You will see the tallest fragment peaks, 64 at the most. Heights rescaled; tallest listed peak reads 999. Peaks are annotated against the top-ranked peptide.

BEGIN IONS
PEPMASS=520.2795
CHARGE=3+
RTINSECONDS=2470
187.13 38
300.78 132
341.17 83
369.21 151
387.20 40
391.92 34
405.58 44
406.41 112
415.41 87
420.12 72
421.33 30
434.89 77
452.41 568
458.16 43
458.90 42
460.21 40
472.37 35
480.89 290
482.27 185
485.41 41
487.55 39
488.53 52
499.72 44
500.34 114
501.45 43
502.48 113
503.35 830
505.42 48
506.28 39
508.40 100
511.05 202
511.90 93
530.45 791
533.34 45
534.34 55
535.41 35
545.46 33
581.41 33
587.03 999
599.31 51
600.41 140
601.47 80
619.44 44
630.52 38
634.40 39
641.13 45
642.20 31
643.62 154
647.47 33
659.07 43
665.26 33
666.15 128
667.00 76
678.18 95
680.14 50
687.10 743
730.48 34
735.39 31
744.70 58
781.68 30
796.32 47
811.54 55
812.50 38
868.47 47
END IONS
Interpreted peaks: 503.35 is y4, 600.41 is y5 +P, 300.78 is y5^2, 415.41 is y7^2 +ND, 480.89 is y8^2 +M, 530.45 is y9^2 +V, 587.03 is y10^2 +I, 643.62 is y11^2 +L, 687.10 is y12^2 +S, 187.13 is b2 +AD, 387.20 is b4 +SL, 500.34 is b5 +I, 599.31 is b6 +V, 730.48 is b7 +M, 406.41 is y7-H2O^2, 369.21 is b4-H2O, 482.27 is b5-H2O, 501.45 is b5 13C
What it could be:
#1 ADSLIVMNDPSLKR	0.99
Monoisotopic mass: 1557.8185 Da
Bonds covered: 8 of 13
Neutral mass: 1557.817 Da

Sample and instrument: Conditions of this sample: run type: fraction series; organism: Methanosaeta and Candidatus Velamenicoccus archaeovorus (enrichment culture); material: cells; medium: methanogenic medium with limonene as carbon source; fraction: gel slice 10. Enzyme used for proteolysis: trypsin. Acquisition details: instrument LTQ Orbitrap Velos, fragmentation CID. Fragment masses are of low resolution, good to about 0.5 m/z.